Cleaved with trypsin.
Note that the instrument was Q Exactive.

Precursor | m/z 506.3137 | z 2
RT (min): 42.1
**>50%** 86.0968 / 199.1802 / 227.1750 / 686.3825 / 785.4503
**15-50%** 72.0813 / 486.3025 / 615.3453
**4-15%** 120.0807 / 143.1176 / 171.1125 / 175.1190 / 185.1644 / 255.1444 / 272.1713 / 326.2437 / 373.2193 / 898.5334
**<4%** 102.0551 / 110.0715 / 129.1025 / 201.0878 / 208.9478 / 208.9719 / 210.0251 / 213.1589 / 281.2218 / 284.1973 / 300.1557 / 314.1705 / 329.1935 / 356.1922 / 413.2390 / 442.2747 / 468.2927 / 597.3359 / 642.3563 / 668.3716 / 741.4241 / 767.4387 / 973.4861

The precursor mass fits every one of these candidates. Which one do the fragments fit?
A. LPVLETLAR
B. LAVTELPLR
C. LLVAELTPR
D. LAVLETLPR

Best fit: C
Matched b and y ions per candidate: 2 for A, 3 for B, 10 for C and 6 for D.

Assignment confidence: 0.99
Annotated peaks:
mz,ion
175.1190,y1+
272.1713,y2+
373.2193,y3+
486.3025,y4+
615.3453,y5+
686.3825,y6+
785.4503,y7+
898.5334,y8+
227.1750,b2+
326.2437,b3+
255.1444,y2-NH3+
356.1922,y3-NH3+
468.2927,y4-H2O+
597.3359,y5-H2O+
668.3716,y6-H2O+
767.4387,y7-H2O+
199.1802,a2+
143.1176,int(VA-CO)
171.1125,int(VA)
185.1644,int(LV-CO)
201.0878,int(AE)
213.1589,int(LV)
284.1973,int(LVA)
300.1557,int(VAE)
314.1705,int(AEL)
413.2390,int(LVAE)
72.0813,imm V
86.0968,imm L/I
102.0551,imm E